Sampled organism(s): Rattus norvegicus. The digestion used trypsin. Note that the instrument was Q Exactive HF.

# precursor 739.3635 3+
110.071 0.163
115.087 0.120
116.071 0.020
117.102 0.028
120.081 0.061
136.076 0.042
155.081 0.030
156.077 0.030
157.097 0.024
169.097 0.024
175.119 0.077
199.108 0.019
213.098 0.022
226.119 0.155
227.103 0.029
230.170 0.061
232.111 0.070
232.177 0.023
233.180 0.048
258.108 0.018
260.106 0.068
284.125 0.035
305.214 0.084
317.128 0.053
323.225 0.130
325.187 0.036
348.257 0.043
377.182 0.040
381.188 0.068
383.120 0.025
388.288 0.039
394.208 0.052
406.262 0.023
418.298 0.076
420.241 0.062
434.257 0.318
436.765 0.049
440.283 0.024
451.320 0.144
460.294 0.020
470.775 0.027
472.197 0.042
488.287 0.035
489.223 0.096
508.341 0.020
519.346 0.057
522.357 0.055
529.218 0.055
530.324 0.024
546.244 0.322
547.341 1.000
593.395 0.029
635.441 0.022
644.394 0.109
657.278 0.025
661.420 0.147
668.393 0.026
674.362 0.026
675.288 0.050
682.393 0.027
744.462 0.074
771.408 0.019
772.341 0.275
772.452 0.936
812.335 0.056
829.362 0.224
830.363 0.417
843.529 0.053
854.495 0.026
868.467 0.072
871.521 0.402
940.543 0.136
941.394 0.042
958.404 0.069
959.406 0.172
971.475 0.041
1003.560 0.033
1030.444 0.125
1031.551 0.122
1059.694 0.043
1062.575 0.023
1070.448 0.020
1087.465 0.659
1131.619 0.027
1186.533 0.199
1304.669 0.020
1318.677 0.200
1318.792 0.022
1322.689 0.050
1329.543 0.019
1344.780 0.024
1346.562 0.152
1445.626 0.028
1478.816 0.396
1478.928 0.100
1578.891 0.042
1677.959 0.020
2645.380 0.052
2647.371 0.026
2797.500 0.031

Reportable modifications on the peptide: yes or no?
Yes. Mods: a TMTpro tag on the N-terminus, carbamidomethylation on C6 and carbamidomethylation on C17.

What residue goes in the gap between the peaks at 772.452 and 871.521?
Spacing 99.069 -> valine (V), residue mass 99.068.

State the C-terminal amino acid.
Arginine (R)

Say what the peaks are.
m/z 175.119: y1
m/z 489.223: y4
m/z 546.244: y5
m/z 675.288: y6
m/z 772.341: y7
m/z 829.362: y8
m/z 958.404: y9
m/z 434.257: b1
m/z 547.341: b2
m/z 644.394: b3
m/z 772.452: b4
m/z 871.521: b5
m/z 1031.551: b6
m/z 472.197: y4-17
m/z 529.218: y5-17
m/z 657.278: y6-18
m/z 812.335: y8-17
m/z 854.495: b5-17
m/z 406.262: a1
m/z 519.346: a2
m/z 744.462: a4
m/z 843.529: a5
m/z 1003.560: a6
m/z 155.081: internal-GP
m/z 157.097: internal-VG
m/z 199.108: internal-PE-28
m/z 226.119: internal-PQ
m/z 227.103: internal-PE
m/z 232.111: internal-VC[+57.0215]-28
m/z 258.108: internal-GAE
m/z 260.106: internal-VC[+57.0215]
m/z 284.125: internal-EGP
m/z 317.128: internal-C[+57.0215]VG
m/z 325.187: internal-PQV
m/z 305.214: cleaved tag

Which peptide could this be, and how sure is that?
[+304.2071]-ELPQVC[+57.0215]VGAEGPEGPGC[+57.0215]R
Chance of being right: 99%

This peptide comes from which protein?
Mitogen-activated protein kinase kinase kinase kinase (Map4k2, A6HZG5), residues 661 to 678.

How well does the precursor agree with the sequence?
Error in ppm: 0.0 (calculated m/z 739.3635).